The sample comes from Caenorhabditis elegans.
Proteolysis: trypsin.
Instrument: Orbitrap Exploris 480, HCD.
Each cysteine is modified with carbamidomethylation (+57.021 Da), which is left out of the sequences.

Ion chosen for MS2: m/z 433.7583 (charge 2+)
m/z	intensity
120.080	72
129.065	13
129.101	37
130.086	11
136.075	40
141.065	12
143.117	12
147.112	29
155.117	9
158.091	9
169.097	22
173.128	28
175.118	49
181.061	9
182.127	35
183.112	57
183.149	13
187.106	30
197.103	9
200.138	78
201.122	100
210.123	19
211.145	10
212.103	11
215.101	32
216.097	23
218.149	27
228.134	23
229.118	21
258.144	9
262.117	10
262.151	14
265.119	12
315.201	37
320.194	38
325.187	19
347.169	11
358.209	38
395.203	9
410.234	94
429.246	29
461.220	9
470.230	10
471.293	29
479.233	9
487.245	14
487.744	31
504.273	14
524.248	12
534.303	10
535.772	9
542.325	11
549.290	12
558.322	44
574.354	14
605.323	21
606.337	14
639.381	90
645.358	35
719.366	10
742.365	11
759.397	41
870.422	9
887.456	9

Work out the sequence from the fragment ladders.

The precursor ion (m/z 433.7583, charge 2+) has a neutral mass of 865.502 Da.

For the y series, read from the C-terminus and start from water plus a proton (19.018):
y1 147.112: +128.094 = K
y2 218.149: +71.037 = A
y3 315.201: +97.052 = P
y4 429.246: +114.045 = N
y5 542.325: +113.079 = L/I
y6 639.381: +97.056 = P
Spacing between the final y ion and MH+: 227.13 = perhaps A + R, or L/I + N, or Q + V (order unknown)

From the N-terminus, the b series, with one proton (1.007) as its origin:
b2 228.134: +227.127 = perhaps A + R, or L/I + N, or Q + V (order unknown)
b3 325.187: +97.053 = P

Result: {227.127}PLNPAK, incomplete where a mass is shown. Read L as L or I.

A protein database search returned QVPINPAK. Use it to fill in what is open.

227.127 Da is QV, whose residues add up to 227.127.
Peptide mass: 865.502 Da (calculated).

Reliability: firm
Ions assigned: {"129.101": "y1-H2O+", "130.086": "y1-NH3+", "147.112": "y1+", "200.138": "a2+", "201.122": "y2-NH3+", "210.123": "b2-H2O+", "218.149": "y2+", "228.134": "b2+", "315.201": "y3+", "320.194": "y6++", "325.187": "b3+", "429.246": "y4+", "534.303": "b5-H2O+", "542.325": "y5+", "639.381": "y6+"}